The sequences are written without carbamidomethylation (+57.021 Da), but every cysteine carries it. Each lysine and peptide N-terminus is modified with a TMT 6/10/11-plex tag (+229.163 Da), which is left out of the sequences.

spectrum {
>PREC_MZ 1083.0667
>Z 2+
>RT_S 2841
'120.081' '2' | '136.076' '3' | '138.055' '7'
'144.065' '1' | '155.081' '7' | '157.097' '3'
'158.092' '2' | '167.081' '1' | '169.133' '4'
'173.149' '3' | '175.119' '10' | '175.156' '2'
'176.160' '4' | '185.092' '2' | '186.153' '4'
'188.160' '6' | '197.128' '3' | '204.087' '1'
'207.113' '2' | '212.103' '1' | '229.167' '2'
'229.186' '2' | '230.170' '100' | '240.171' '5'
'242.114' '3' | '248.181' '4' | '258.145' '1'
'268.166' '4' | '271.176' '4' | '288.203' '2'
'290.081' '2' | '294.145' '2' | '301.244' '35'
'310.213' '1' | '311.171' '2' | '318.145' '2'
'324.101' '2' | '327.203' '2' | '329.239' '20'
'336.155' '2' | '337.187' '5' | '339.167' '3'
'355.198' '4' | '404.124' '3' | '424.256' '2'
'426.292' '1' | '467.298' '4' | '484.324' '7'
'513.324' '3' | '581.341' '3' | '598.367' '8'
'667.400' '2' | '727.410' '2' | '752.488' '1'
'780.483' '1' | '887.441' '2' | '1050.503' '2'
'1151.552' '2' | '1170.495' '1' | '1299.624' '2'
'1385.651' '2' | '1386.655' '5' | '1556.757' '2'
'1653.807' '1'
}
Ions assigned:
230.17 whole tag
301.24 a1
329.24 b1
175.12 y1
598.37 y5
484.32 y4
271.18 y2-NH3
268.17 PGI internal
355.20 SPGI internal
467.30 y4-NH3
242.11 SPG internal
513.32 b3
404.12 CEN internal
581.34 y5-NH3
136.08 immonium Y
339.17 PSPG internal
1151.55 y9
318.15 SFT-H2O internal
158.09 y1-NH3
424.26 NPVL internal
887.44 y7
120.08 immonium F
1050.50 y8
1385.65 y11
667.40 b5
311.17 NPV internal
336.16 SFT internal
727.41 y6
288.20 y2
310.21 PVL internal
780.48 b6
752.49 a6
426.29 b2
258.15 GIS internal
Putative peptide: VPSPGISFTYCENPVLR (almost certain, 99%)
PTMs: only the fixed ones
Formula: C95[13C]4H154N23[15N]O28S
Calculated mass: 2164.1190 Da
Precursor mass error: -0.1 ppm
Share of listed intensity explained: 73%
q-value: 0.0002
From protein: Plexin-B2 (Plxnb2, A6K7K6)
Precursor neutral mass: 2164.119 Da
Residues whose order the peaks leave open: P4-G5, S7-F8, P14-V15

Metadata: Source organism: Rattus norvegicus. Cleaved with trypsin. Fragment spectra were generated by HCD and measured on Orbitrap Fusion.